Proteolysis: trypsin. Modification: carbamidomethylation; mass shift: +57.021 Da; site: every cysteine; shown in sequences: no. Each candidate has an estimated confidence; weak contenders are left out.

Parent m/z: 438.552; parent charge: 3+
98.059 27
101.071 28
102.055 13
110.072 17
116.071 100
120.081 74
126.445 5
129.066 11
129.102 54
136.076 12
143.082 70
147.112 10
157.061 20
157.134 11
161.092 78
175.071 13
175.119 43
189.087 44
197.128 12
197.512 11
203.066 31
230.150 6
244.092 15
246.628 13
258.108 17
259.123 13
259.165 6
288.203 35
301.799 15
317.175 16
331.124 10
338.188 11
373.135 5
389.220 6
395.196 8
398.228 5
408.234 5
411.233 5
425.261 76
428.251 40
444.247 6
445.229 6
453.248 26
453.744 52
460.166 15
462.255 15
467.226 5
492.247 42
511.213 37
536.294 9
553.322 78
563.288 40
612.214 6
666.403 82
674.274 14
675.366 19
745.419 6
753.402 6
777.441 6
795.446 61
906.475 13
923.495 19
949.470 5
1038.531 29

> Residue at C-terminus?
Arginine (R)

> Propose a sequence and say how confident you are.
STSDQELQHLR
Assignment confidence: very strong, 99%
Other contenders: none

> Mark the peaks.
666.403 y5 | 161.092 a2 | 553.322 y4 | 425.261 y3 | 795.446 y6 | 453.744 y7-17^2+ | 189.087 b2 | 175.119 y1 | 563.288 y9^2+ | 288.203 y2 | 203.066 int. SD | 1038.531 y8 | 101.071 imm(Q) | 453.248 y7-18^2+ | 923.495 y7 | 110.072 imm(H) | 258.108 b3-18 | 460.166 int. SDQE | 462.255 y7^2+ | 244.092 int. DQ | 175.071 int. SD-28 | 906.475 y7-17 | 102.055 imm(E) | 331.124 int. SDQ | 536.294 y4-17 | 777.441 y6-18 | 389.220 y6-18^2+ | 398.228 y6^2+ | 373.135 b4-18 | 408.234 y3-17

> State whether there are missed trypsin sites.
None were missed.